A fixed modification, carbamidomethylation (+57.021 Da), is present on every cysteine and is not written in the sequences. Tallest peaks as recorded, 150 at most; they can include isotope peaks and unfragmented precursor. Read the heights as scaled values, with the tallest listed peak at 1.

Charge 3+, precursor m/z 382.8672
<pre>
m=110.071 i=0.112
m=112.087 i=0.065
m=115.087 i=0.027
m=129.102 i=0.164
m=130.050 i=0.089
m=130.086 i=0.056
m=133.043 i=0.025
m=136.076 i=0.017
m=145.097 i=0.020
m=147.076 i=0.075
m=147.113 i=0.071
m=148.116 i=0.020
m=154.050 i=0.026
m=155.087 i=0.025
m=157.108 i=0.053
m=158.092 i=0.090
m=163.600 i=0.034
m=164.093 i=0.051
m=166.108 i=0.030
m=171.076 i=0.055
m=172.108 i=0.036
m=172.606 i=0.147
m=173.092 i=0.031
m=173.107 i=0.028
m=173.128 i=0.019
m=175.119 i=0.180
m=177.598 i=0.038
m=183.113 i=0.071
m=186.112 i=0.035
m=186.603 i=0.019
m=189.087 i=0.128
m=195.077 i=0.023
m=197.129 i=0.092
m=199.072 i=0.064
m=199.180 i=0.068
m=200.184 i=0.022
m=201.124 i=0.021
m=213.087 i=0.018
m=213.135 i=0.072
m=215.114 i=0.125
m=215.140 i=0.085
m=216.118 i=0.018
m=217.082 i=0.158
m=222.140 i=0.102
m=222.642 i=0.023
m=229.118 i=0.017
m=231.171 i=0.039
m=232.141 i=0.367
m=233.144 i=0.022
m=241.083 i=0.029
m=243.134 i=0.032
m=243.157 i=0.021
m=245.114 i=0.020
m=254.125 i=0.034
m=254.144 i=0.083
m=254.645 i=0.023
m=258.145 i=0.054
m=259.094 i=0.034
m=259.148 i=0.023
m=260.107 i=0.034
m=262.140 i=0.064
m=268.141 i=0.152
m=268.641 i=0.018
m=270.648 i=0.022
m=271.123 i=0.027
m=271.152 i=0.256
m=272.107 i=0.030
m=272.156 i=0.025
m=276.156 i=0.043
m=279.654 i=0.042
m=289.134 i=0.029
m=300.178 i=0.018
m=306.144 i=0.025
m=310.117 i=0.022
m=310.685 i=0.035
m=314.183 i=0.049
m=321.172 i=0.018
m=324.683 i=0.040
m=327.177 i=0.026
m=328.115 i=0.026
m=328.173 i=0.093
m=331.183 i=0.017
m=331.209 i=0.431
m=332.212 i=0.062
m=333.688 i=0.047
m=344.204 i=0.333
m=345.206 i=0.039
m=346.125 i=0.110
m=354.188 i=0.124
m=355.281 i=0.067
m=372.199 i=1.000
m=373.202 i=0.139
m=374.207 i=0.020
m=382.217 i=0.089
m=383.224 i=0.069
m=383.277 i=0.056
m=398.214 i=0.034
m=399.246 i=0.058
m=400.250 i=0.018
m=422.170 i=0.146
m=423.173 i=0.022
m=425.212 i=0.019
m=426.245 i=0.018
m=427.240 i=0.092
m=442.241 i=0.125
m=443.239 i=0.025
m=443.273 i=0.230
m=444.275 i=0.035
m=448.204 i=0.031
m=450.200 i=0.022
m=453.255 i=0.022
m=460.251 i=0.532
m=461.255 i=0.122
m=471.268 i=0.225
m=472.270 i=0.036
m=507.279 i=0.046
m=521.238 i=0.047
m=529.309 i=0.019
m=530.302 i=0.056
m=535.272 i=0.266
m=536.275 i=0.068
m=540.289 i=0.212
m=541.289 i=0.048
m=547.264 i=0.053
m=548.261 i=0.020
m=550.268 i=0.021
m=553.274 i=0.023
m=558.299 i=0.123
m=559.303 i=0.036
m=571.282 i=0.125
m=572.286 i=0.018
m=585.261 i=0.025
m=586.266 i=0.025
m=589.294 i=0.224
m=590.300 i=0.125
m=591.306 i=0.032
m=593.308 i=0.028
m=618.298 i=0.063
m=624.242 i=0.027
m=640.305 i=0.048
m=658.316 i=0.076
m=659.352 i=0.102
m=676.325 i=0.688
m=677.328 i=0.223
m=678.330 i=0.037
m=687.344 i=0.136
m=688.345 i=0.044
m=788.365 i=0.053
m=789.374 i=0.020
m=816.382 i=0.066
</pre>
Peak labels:
| m/z | ion |
|---|---|
| 112.087 | imm R-NH3 |
| 157.108 | y1-H2O |
| 158.092 | y1-NH3 |
| 166.108 | y3^2 |
| 173.128 | internal-TV-CO |
| 175.119 | y1 |
| 177.598 | b3-H2O^2 |
| 183.113 | internal-TV-H2O |
| 186.603 | b3^2 |
| 189.087 | internal-SE-CO |
| 199.072 | internal-SE-H2O |
| 201.124 | internal-TV |
| 215.114 | y2-NH3 |
| 216.118 | y2-NH3+i |
| 217.082 | internal-SE |
| 229.118 | internal-EV |
| 232.141 | y2 |
| 233.144 | y2+i |
| 241.083 | internal-EE-H2O |
| 243.157 | a2 |
| 254.125 | b2-NH3 |
| 259.094 | internal-EE |
| 270.648 | b5-H2O^2 |
| 271.152 | b2 |
| 272.156 | b2+i |
| 279.654 | b5^2 |
| 314.183 | y3-NH3 |
| 328.115 | internal-SEE-H2O |
| 331.209 | y3 |
| 332.212 | y3+i |
| 344.204 | a3 |
| 345.206 | a3+i |
| 346.125 | internal-SEE |
| 354.188 | b3-H2O |
| 372.199 | b3 |
| 373.202 | b3+i |
| 374.207 | b3+2i |
| 442.241 | y4-H2O |
| 443.273 | a4 |
| 444.275 | a4+i |
| 453.255 | b4-H2O |
| 460.251 | y4 |
| 461.255 | y4+i |
| 471.268 | b4 |
| 472.270 | b4+i |
| 530.302 | a5 |
| 540.289 | b5-H2O |
| 541.289 | b5-H2O+i |
| 558.299 | b5 |
| 559.303 | b5+i |
| 571.282 | y5-H2O |
| 572.286 | y5-H2O+i |
| 589.294 | y5 |
| 590.300 | y5+i |
| 591.306 | y5+2i |
| 658.316 | y6-H2O |
| 676.325 | y6 |
| 677.328 | y6+i |
| 678.330 | y6+2i |
| 687.344 | b6 |
| 688.345 | b6+i |
| 816.382 | b7 |
Best match: RNTVSEEVGR
Posterior probability: 0.99
Formula: C45H79N17O18; Precursor error: +0.8 ppm; Share of listed intensity explained: 64%; Bonds covered: 8 of 9; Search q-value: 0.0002; Neutral mass: 1145.580 Da; Residues the ladder does not order: R1-N2

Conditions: Digestion enzyme: trypsin. The spectra come from Orbitrap Exploris 480, and fragmentation was by HCD.